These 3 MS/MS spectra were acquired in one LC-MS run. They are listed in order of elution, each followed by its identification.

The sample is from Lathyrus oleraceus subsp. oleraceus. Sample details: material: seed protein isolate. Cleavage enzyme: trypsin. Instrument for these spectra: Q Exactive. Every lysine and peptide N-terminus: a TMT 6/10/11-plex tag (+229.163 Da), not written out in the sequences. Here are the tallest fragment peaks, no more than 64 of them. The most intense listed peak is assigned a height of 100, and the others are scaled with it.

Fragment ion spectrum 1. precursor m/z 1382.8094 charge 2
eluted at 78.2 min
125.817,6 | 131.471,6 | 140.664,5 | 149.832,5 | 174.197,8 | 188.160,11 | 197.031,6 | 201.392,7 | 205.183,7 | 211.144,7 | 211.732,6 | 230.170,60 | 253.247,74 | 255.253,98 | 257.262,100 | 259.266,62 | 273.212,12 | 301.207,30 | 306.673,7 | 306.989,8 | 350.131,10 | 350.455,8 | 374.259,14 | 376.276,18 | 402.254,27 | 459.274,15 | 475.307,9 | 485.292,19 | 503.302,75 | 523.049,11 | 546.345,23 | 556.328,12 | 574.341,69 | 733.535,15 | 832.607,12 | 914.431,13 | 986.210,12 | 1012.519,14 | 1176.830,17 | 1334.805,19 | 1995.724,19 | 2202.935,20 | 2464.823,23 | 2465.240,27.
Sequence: ATTAPLTGVIFEPFEEVKK (prob. 90%)
Modified residues: only the fixed ones
Explained peaks:
230.170 tag ion
273.212 a1
301.207 b1
374.259 a2
376.276 y1
402.254 b2
475.307 a3
485.292 b3-H2O
503.302 b3
546.345 a4
556.328 b4-H2O
574.341 b4
733.535 y2
832.607 y3
1334.805 y7

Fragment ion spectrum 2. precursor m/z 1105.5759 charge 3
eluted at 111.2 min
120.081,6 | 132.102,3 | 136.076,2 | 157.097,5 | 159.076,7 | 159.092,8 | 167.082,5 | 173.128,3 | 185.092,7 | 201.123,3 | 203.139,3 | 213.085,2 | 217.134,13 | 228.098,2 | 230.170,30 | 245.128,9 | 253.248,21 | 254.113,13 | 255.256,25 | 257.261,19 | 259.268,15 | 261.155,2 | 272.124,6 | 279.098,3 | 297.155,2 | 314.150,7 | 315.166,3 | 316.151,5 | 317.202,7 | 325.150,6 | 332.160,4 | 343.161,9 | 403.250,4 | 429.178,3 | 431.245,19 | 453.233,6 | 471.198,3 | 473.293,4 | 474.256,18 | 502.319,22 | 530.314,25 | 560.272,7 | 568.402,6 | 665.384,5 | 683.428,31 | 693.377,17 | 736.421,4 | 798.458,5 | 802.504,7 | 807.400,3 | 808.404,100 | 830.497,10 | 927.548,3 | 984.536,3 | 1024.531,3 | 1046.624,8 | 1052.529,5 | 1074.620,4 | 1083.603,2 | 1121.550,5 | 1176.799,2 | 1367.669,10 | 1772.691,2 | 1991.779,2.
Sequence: SNVYDPFSLDVWDPLKDFPFPSSAL (prob. 90%)
Modified residues: only the fixed ones | Protein match: Heat shock protein (KIW84_072960, Q8H1A6)
Explained peaks:
120.081 imm F
132.102 y1
136.076 imm Y
157.097 internal-PS-CO
159.076 internal-SA
159.092 imm W
167.082 internal-PS-H2O
173.128 internal-SL-CO
185.092 internal-PS
201.123 internal-SL
203.139 y2
213.085 internal-DP
217.134 internal-PF-CO
230.170 tag ion
245.128 internal-PF
254.113 internal-PSS-H2O
272.124 internal-PSS
279.098 internal-YD
314.150 internal-PFS-H2O
316.151 internal-SLD
317.202 b1
332.160 internal-PFS
343.161 internal-PSSA
403.250 a2
431.245 b2
473.293 internal-KD
474.256 y5
502.319 a3
530.314 b3
560.272 internal-PFSLD
568.402 internal-PLK
665.384 a4
683.428 internal-DPLK
693.377 b4
808.404 b5
830.497 internal-PLKDF
927.548 internal-PLKDFP
1024.531 a7
1052.529 b7
1121.550 b8-H2O
1367.669 b10

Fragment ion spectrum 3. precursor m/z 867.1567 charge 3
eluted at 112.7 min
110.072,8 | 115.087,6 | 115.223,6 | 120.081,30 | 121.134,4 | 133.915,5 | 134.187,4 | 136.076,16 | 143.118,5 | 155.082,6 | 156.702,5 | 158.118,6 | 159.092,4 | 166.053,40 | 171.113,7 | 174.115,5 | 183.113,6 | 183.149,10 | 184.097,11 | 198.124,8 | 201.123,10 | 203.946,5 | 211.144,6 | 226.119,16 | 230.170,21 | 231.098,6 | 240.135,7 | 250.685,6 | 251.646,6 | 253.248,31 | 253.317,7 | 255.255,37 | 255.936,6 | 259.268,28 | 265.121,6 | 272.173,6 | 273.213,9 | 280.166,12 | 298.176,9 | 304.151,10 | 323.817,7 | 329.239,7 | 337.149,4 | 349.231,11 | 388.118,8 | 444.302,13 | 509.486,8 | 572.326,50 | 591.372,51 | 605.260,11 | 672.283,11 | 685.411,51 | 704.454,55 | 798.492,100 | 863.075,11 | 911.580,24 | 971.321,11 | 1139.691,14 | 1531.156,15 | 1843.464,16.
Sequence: VQDLLLLDVTPLSLGLETAGGVM[Oxidation] (prob. 90%)
Modified residues: oxidation on M23
Explained peaks:
166.053 y1
201.123 y2-CH4SO
230.170 tag ion
265.121 y2
280.166 internal-VTP-H2O
298.176 internal-VTP
329.239 b1
572.326 b3
685.411 b4
798.492 b5
911.580 b6
1139.691 b8